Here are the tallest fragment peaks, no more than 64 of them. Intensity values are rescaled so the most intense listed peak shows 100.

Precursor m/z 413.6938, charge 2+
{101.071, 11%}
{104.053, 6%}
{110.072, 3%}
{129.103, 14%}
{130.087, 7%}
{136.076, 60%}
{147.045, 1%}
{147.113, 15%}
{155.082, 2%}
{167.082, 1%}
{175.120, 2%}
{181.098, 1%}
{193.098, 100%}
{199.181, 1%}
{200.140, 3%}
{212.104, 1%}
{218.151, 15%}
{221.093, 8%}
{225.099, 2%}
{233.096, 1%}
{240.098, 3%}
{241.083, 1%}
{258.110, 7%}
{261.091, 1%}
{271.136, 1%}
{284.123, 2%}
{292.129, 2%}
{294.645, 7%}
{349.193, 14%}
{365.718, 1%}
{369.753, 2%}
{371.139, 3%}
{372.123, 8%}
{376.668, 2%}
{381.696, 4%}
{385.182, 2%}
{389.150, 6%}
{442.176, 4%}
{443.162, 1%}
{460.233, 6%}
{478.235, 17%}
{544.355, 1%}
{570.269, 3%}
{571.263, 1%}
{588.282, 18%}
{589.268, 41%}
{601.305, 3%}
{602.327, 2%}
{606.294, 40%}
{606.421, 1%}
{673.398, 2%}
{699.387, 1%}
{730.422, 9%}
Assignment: GYQEMAK
Est. probability: 99%
Close rivals: nothing close
Chemical formula: C35H55N9O12S | Precursor error: +4.8 ppm | Observed mass: 825.373 Da
Labelled peaks:
147.113: y1
218.151: y2
349.193: y3
478.235: y4
606.294: y5
385.182: y6²⁺
221.093: b2
129.103: y1-H2O
130.087: y1-NH3
200.140: y2-H2O
588.282: y5-H2O
589.268: y5-NH3
294.645: y5-H2O²⁺
376.668: y6-NH3²⁺
193.098: a2
233.096: internal-EM-CO
240.098: internal-QE-H2O
258.110: internal-QE
261.091: internal-EM
292.129: internal-YQ
371.139: internal-QEM-H2O
389.150: internal-QEM
101.071: immonium Q
104.053: immonium M
136.076: immonium Y

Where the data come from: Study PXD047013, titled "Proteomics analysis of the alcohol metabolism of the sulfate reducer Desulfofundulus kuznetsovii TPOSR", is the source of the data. The sample material stems from Desulfofundulus sp. TPOSR. Conditions of this sample: strain: TPOSR (DSM 110707); genome: GCF_011393055.1; material: cells; treatment: lactate (20 mM) as electron donor; time: mid-exponential phase. The peptides come from proteins digested with trypsin. Acquisition: HCD on Orbitrap Exploris 480.